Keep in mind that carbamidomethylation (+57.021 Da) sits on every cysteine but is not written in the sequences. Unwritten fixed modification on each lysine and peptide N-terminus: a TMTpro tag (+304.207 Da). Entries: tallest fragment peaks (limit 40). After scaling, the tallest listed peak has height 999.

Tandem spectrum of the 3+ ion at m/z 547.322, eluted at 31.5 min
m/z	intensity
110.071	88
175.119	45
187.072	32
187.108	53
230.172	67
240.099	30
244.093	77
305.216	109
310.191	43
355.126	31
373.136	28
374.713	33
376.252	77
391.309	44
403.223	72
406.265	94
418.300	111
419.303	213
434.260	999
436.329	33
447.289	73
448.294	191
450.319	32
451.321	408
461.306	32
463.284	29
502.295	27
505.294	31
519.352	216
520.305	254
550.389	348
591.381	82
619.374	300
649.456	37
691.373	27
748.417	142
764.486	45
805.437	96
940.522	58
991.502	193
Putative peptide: ASGVEGADVVK
Certainty: high, 99%
Modifications: only the fixed ones; Bond coverage: 10 of 10; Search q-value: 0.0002; Protein's organism: Homo sapiens; Stretches of unproven order: none
Interpreted peaks: 451.321 [y1] | 550.389 [y2] | 619.374 [b4] | 520.305 [b3] | 991.502 [b8] | 748.417 [b5] | 305.216 [intact tag] | 805.437 [b6] | 591.381 [a4] | 376.252 [b1] | 244.093 [GAD internal] | 764.486 [y4] | 649.456 [y3] | 463.284 [b2] | 373.136 [EGAD internal] | 502.295 [b3-H2O]

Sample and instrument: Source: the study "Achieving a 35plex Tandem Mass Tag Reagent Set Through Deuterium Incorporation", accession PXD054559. Derived from Homo sapiens. Sample details: material: cells. Proteolysis: trypsin. Note that fragmentation was by HCD.